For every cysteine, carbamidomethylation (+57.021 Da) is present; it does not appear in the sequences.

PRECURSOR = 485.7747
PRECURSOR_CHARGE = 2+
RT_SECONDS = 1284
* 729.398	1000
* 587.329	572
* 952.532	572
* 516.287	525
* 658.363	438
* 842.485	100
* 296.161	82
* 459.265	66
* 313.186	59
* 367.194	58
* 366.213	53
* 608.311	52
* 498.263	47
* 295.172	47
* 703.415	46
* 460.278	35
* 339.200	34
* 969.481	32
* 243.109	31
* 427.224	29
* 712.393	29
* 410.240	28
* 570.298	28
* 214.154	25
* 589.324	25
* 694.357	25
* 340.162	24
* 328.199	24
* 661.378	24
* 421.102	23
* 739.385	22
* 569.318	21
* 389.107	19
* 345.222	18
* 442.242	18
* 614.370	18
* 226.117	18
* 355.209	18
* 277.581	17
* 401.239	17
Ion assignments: 345.222 [y3], 459.265 [y4], 516.287 [y5], 587.329 [y6], 658.363 [y7], 729.398 [y8], 842.485 [y9], 313.186 [b3], 328.199 [y3-NH3], 442.242 [y4-NH3], 570.298 [y6-NH3], 295.172 [b3-H2O], 296.161 [b3-NH3], 366.213 [b4-H2O], 367.194 [b4-NH3], 608.311 [b7-H2O], 214.154 [a2], 243.109 [int. AGN]
ID: QLAAAGNIGR (confidence 0.99)
Calculated mass: 969.5356 Da; Backbone bonds with an ion: 7 of 9; Protein match: Valine--tRNA ligase (valS, Q9A8N3); Precursor neutral mass: 969.535 Da

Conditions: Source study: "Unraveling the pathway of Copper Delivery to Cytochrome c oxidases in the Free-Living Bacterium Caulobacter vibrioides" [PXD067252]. Source species: Caulobacter vibrioides NA1000. Experimental condition: strain: NA1000; material: whole cells. Enzyme used for proteolysis: trypsin. Tandem mass spectra were obtained on timsTOF Pro.